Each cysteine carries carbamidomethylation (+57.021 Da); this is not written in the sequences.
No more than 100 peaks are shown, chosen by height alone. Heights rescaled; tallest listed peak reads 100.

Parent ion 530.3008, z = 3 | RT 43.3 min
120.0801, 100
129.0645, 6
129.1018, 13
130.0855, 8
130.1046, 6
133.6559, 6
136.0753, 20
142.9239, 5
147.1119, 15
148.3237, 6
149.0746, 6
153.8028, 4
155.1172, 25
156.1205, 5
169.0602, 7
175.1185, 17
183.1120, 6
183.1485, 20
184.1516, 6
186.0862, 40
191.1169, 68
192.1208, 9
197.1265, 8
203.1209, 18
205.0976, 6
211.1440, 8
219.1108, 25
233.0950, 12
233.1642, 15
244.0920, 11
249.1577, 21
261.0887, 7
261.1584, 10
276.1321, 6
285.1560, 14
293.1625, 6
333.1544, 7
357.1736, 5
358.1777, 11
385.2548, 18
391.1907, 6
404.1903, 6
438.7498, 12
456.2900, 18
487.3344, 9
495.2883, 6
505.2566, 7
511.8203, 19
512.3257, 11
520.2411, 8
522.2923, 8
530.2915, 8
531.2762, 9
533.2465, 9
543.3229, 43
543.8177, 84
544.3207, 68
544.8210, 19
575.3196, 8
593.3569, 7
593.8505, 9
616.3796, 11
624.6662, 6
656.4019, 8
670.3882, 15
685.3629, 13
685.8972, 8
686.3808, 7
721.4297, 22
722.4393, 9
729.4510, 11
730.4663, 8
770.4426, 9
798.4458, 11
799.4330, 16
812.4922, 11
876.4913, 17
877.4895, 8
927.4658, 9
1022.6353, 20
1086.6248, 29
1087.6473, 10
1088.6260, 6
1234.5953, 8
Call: AFGQVPIM[+15.9949]IEAIKR, probability 99%
Modified residues: oxidation on M8; Precursor mass error: -0.1 ppm; Cleavages seen: 10 of 13; Taxon: Caenorhabditis elegans; Measured neutral mass: 1587.881 Da; Order not shown by the fragments: A1-F2, A11-K13
Assigned peaks:
175.1185  y1+
487.3344  y4+
616.3796  y5+
729.4510  y6+
876.4913  y7+
438.7498  y7++
495.2883  y8++
1086.6248  y9+
543.8177  y9++
593.3569  y10++
685.8972  y12++
219.1108  b2+
276.1321  b3+
404.1903  b4+
812.4922  y7-CH4SO+
1022.6353  y9-CH4SO+
511.8203  y9-CH4SO++
191.1169  a2+
285.1560  int GQV
333.1544  int FGQ
358.1777  int PIM[+15.9949]
120.0801  imm F
192.1208  a2+ iso1
512.3257  y9-CH4SO++ iso1
544.3207  y9++ iso1
544.8210  y9++ iso2
877.4895  y7+ iso1

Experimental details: Source organism: Caenorhabditis elegans. Sample conditions: material: embryos; treatment: heat stress (26 °C); extract: GFP-Trap immunoprecipitation. The digest was prepared with trypsin. Which instrument and fragmentation? Orbitrap Exploris 480 and HCD.